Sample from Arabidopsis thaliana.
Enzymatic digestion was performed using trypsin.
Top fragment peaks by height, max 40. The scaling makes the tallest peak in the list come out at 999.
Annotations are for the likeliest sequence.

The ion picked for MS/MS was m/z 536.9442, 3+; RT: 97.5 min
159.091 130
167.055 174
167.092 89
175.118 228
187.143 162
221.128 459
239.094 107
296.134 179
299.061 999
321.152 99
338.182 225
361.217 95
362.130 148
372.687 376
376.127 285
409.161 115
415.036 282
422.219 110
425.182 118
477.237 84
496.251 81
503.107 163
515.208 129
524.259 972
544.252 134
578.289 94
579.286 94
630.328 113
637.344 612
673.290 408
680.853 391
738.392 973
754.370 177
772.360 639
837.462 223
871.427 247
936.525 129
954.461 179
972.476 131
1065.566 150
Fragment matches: y5 (738.392); y3 (524.259); b6 (772.360); y4 (637.344); a2 (221.128); b5 (673.290); y10 2+ (680.853); b7 (871.427); y1 (175.118); y2 (338.182); y6 (837.462); int(TH[+57.0215]) (296.134); b8-H2O (954.461); y8 (1065.566); b4 (544.252); b8 (972.476); immonium W (159.091); y7 (936.525); y9 2+ (630.328); y2-NH3 (321.152)
Sequence: TFTH[+57.0215]EVVTLWYR
Assignment confidence: very likely
Modifications: carbamidomethylation on H4
Calculated mass: 1607.8096 Da
Precursor mass error: +0.7 ppm
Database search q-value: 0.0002
Residues the ladder does not order: T1-F2